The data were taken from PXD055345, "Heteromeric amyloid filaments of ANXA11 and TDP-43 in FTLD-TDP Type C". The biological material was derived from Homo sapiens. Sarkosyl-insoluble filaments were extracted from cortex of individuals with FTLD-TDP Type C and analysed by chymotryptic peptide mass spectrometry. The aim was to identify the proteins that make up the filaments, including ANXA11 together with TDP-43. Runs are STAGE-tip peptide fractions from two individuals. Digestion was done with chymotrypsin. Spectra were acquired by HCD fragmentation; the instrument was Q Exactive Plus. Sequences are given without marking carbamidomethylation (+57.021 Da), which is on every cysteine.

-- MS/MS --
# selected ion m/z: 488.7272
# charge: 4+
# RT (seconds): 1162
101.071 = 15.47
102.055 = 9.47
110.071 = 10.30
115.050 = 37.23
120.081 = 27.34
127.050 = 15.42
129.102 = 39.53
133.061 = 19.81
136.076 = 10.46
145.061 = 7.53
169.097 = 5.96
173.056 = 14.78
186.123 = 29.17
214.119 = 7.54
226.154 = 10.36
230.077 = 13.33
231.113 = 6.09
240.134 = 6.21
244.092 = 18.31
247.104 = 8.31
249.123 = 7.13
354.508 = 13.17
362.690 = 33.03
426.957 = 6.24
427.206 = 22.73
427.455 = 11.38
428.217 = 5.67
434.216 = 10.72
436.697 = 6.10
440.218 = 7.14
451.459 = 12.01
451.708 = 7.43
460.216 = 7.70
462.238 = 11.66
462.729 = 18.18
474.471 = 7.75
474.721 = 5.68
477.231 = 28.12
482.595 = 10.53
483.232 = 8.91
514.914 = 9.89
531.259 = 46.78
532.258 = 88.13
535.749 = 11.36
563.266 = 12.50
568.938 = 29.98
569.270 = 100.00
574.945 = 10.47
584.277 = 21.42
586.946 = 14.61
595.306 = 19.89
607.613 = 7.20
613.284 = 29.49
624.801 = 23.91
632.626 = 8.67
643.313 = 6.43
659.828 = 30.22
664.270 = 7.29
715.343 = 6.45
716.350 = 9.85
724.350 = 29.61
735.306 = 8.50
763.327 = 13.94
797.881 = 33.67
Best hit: GGDQFEEKHAEERTRY - 0.99
Molecular formula: C82H122N26O30
Monoisotopic mass: 1950.8820 Da
Share of listed intensity explained: 49%
Taxon: Homo sapiens
Observed mass: 1950.880 Da
Residues the ladder does not order: A10-E11, E12-Y16
Peak assignments:
* 532.26 = y12^3+
* 531.26 = y8^2+
* 115.05 = b2
* 797.88 = y12^2+
* 362.69 = y5^2+
* 659.83 = y10^2+
* 724.35 = y11^2+
* 613.28 = y14^3+
* 120.08 = F immonium
* 595.31 = y9^2+
* 244.09 = internal DQ
* 462.73 = y7^2+
* 101.07 = Q immonium
* 173.06 = internal GD
* 230.08 = b3
* 354.51 = y8^3+
* 574.95 = y13^3+
* 136.08 = Y immonium
* 110.07 = H immonium
* 102.06 = E immonium
* 483.23 = y11^3+
* 474.47 = y15^4+
* 460.22 = y14^4+
* 145.06 = internal GD-28
* 440.22 = y10^3+
* 715.34 = y11-18^2+
* 474.72 = y15^4+ 13C